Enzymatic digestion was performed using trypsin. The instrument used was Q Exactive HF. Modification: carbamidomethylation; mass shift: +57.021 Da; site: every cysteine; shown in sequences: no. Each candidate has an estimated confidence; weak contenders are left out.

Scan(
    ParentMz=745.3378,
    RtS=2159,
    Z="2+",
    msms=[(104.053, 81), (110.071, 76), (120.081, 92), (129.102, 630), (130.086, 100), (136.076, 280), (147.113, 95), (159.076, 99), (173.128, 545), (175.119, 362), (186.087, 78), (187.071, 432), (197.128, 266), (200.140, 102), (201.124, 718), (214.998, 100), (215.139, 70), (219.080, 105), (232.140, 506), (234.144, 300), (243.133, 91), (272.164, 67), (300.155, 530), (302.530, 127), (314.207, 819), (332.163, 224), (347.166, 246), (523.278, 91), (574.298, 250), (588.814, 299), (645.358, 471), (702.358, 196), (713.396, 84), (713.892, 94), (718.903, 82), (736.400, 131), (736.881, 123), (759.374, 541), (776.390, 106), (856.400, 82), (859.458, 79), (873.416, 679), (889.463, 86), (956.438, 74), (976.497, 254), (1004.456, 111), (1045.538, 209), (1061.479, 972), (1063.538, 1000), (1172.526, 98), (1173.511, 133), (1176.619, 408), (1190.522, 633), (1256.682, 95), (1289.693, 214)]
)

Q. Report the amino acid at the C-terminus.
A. Arginine (R)

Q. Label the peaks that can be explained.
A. 175.119 (y(1)) | 232.140 (y(2)) | 347.166 (y(3)) | 574.298 (y(5)) | 702.358 (y(6)) | 759.374 (y(7)) | 873.416 (y(8)) | 1004.456 (y(9)) | 1061.479 (y(10)) | 1190.522 (y(11)) | 187.071 (b(2)) | 300.155 (b(3)) | 159.076 (a(2)) | 186.087 (int GQ) | 215.139 (int IE-28) | 243.133 (int IE) | 104.053 (Imm-M)

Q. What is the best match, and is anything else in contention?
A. {"DAIEGMNGQNLDGR": "99%"}

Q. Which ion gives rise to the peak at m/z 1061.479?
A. The annotation at m/z 1061.479 is y(10), which stands for the last 10 residues (GMNGQNLDGR), charge 1+.

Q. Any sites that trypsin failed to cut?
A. No.

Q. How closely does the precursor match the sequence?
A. We calculate m/z 745.3386, so the error is -1.1 ppm.

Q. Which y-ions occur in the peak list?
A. y1, y2, y3, y5, y6, y7, y8, y9, y10 and y11.